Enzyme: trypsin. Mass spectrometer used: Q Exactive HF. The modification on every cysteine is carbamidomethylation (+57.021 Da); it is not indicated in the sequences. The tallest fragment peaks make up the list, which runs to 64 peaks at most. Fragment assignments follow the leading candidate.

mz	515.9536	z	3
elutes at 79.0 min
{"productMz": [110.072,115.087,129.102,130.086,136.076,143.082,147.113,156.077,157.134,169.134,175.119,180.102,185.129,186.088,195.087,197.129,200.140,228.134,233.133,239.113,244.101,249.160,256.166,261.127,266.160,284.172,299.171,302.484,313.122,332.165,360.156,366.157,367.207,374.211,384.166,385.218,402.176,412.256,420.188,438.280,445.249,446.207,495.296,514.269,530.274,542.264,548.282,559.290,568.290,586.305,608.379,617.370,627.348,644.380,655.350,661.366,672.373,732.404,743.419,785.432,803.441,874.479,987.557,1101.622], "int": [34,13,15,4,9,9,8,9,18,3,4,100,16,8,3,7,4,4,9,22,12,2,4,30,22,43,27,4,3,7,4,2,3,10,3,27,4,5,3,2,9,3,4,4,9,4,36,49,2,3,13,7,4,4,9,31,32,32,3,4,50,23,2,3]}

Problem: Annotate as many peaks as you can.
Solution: 110.07 = immonium H, 115.09 = AA-CO internal, 129.10 = y1-H2O, 130.09 = y1-NH3, 136.08 = immonium Y, 143.08 = AA internal, 147.11 = y1, 157.13 = LA-CO internal, 185.13 = LA internal, 186.09 = AN internal, 197.13 = b2-CH4SO, 200.14 = NL-CO internal, 228.13 = NL internal, 233.13 = a2, 239.11 = TH internal, 256.17 = LAA internal, 261.13 = b2, 266.16 = y2-H2O, 284.17 = y2, 299.17 = LAN internal, 332.17 = M(+15.99)LA internal, 367.21 = y3-H2O, 374.21 = b3, 384.17 = YTH-H2O internal, 385.22 = y3, 402.18 = YTH internal, 412.26 = LANL internal, 445.25 = b4, 446.21 = M(+15.99)LAN internal, 530.27 = y4-H2O, 542.26 = b5-NH3, 548.28 = y4, 559.29 = b5, 608.38 = b6-CH4SO, 644.38 = a6, 655.35 = b6-NH3, 661.37 = y5, 672.37 = b6, 732.40 = y6, 743.42 = b7, 785.43 = y7-H2O, 803.44 = y7, 874.48 = y8, 987.56 = y9

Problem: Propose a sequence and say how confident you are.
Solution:
1. LM(+15.99)LANLAAALYTHK (0.99)

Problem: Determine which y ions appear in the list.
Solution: y1, y2, y3, y4, y5, y6, y7, y8 and y9.

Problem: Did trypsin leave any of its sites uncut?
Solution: Missed sites: 0.

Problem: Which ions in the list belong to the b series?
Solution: b2, b3, b4, b5, b6 and b7.